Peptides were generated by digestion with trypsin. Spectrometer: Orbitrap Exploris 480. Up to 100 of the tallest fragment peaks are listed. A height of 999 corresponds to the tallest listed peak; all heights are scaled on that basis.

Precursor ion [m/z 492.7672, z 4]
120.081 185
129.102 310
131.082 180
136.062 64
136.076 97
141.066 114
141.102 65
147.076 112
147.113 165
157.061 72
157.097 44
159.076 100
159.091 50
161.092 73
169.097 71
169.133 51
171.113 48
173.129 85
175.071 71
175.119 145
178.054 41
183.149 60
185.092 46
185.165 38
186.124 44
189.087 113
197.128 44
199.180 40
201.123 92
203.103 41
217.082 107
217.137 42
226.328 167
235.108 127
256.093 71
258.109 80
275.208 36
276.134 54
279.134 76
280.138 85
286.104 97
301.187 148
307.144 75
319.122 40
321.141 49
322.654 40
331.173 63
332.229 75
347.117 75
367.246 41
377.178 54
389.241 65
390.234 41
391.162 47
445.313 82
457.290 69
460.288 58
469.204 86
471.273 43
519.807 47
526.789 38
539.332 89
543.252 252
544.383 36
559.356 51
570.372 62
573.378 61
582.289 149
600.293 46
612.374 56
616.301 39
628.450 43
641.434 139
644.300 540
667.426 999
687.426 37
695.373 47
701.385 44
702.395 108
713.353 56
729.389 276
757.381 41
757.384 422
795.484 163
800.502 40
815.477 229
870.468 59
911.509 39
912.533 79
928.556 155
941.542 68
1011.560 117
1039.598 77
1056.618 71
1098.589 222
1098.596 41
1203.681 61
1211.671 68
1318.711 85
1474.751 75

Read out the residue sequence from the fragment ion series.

Taking the precursor at m/z 492.7672 with its charge of 4+, we get a neutral mass of 1967.040 Da.

y ladder as read from the C-terminus, with water plus a proton (19.018) as the base:
y1 147.113: +128.095 = K
y3 301.187: +154.074 = tentatively G + P, order unknown
y4 457.290: +156.103 = R
y5 570.372: +113.082 = L/I
y6 667.426: +97.054 = P
y7 795.484: +128.058 = Q
y9 1011.560: +216.076 = tentatively D + T, or E + S, order unknown
y10 1098.589: +87.029 = S
y11 1211.671: +113.082 = L/I
The whole peptide (MH+) lies 756.38 above the last y ion, matching an unresolved gap

b ladder (N-terminus first), start = proton (1.007):
b2 175.071: +174.064 = a mass that would fit S + S
b3 331.173: +156.102 = R
b5 543.252: +212.079 = tentatively D + P, order unknown
b6 644.300: +101.048 = T
b7 757.384: +113.084 = L/I
b8 870.468: +113.084 = L/I

Combined: {174.064}R{212.079}TLLS{216.076}QPLR{154.074}K. These steps give only the mass of each gap. I and L are not distinguished.

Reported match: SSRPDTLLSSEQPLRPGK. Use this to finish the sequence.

The gap of 174.064 is SS, calculated 174.064.
The gap of 212.079 is PD, calculated 212.080.
The gap of 216.076 is SE, calculated 216.075.
The gap of 154.074 is PG, calculated 154.074.
Total: 1967.044 Da calculated, 1967.040 Da from the precursor.

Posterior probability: 99%
Fragment ions: y1-H2O = 129.102, a2 = 147.076, y1 = 147.113, b2-H2O = 157.061, b2 = 175.071, y2-H2O = 186.124, y3 = 301.187, b6++ = 322.654, b3 = 331.173, internal PLR = 367.246, y4 = 457.290, b5 = 543.252, y5 = 570.372, a6 = 616.301, b6 = 644.300, y6 = 667.426, a7 = 729.389, b7 = 757.384, y7 = 795.484, b8 = 870.468, y9 = 1011.560, y10 = 1098.589, y11 = 1211.671
Looks chimeric with: GTDFQLNQLQGKK/3 at m/z 492.93, with b2 = 159.076, y2 = 275.208, y3 = 332.229, y4 = 460.288, y7 = 815.477, y8 = 928.556, y9 = 1056.618, y10 = 1203.681, y11 = 1318.711